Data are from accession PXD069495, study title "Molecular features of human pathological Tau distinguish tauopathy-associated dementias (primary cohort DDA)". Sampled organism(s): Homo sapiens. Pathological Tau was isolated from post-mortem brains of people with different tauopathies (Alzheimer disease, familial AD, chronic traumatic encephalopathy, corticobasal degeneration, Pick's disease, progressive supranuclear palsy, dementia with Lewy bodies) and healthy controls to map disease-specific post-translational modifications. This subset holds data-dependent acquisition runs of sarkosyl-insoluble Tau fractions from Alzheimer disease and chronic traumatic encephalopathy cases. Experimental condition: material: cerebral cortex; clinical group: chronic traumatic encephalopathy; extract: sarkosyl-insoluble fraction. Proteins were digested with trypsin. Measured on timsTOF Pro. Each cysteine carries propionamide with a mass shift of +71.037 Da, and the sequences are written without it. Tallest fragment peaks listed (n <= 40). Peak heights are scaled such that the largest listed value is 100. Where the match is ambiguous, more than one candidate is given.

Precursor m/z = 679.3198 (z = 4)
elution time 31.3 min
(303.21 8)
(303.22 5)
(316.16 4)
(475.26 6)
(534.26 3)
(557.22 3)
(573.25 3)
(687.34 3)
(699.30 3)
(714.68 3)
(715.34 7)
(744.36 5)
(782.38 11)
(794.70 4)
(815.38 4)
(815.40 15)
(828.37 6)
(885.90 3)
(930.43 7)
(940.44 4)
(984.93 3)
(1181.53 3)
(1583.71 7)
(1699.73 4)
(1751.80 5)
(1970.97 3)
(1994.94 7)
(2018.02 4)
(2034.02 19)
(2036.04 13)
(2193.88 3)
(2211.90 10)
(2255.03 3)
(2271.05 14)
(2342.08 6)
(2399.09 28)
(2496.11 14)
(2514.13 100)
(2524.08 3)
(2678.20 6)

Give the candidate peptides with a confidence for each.
SLDGAEFSRPASVSENHDAGPDGDKR
P(correct): 99%

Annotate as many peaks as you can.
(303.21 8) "y2+"
(303.22 5) "none"
(316.16 4) "b3+"
(475.26 6) "y4+"
(534.26 3) "none"
(557.22 3) "none"
(573.25 3) "b6+"
(687.34 3) "y6+"
(699.30 3) "y13++"
(714.68 3) "y20+++"
(715.34 7) "none"
(744.36 5) "y7+"
(782.38 11) "none"
(794.70 4) "none"
(815.38 4) "b16-H2O++"
(815.40 15) "y8+"
(828.37 6) "none"
(885.90 3) "none"
(930.43 7) "y9+"
(940.44 4) "none"
(984.93 3) "none"
(1181.53 3) "y11+"
(1583.71 7) "y15+"
(1699.73 4) "none"
(1751.80 5) "y17+"
(1970.97 3) "none"
(1994.94 7) "y19+"
(2018.02 4) "none"
(2034.02 19) "none"
(2036.04 13) "none"
(2193.88 3) "none"
(2211.90 10) "none"
(2255.03 3) "none"
(2271.05 14) "y21+"
(2342.08 6) "y22+"
(2399.09 28) "y23+"
(2496.11 14) "y24-H2O+"
(2514.13 100) "y24+"
(2524.08 3) "none"
(2678.20 6) "none"

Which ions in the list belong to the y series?
y2, y4, y6, y7, y8, y9, y11, y13, y15, y17, y19, y20, y21, y22, y23 and y24.

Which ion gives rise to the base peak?
The identity of the m/z 2514.13 peak is y24+: the last 24 residues (DGAEFSRPASVSENHDAGPDGDKR), charge 1+.